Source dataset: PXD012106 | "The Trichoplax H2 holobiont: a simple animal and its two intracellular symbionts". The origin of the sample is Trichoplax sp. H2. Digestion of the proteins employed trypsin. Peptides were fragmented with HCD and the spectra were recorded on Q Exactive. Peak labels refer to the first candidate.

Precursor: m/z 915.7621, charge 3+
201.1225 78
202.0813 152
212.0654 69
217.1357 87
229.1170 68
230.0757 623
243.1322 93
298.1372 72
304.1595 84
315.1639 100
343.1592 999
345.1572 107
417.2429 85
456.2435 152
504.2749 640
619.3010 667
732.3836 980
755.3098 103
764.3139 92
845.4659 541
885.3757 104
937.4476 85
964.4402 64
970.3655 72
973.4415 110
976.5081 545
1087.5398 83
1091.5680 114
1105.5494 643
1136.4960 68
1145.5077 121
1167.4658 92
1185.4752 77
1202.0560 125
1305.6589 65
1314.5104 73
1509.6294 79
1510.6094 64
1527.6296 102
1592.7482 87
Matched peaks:
y2 +ER: 304.1595
y3 +I: 417.2429
y4 +S: 504.2749
y5 +D: 619.3010
y6 +L: 732.3836
y7 +I: 845.4659
y8 +M: 976.5081
y9 +E: 1105.5494
y11 +SI: 1305.6589
y14 +GDD: 1592.7482
y17++ +HTN[+0.9840]: 973.4415
y20++ +C[+57.0215]AI: 1145.5077
y21++ +L: 1202.0560
b2 +ND: 230.0757
b3 +I: 343.1592
b4 +L: 456.2435
b8: 937.4476
b14: 1527.6296
b14++: 764.3139
b16++ +IE: 885.3757
y9-H2O: 1087.5398
y17-H2O++: 964.4402
b2-H2O: 212.0654
b10-NH3: 1136.4960
b14-H2O: 1509.6294
b14-NH3: 1510.6094
b14-H2O++: 755.3098
a2: 202.0813
a3: 315.1639
SI internal: 201.1225
DI internal: 229.1170
IE internal: 243.1322
LC[+57.0215]A internal: 345.1572
Call: NDILC[+57.0215]AIHTN[+0.9840]GDDSIEMILDSIER
Match probability: 95%
Other possibilities: none in contention
Mods: carbamidomethylation on C5 and deamidation on N10
Elemental formula: C113H185N31O44S2
Calculated monoisotopic mass: 2744.2633 Da
Error: +0.4 ppm
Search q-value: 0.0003
Protein match: Amidohydrolase 3 domain-containing protein (TRIADDRAFT_62053, B3SCP8)
Residues: 397-420
Order not fixed by the main ion series: N1-D2, C5-I7, T9-N10, G11-D13, E23-R24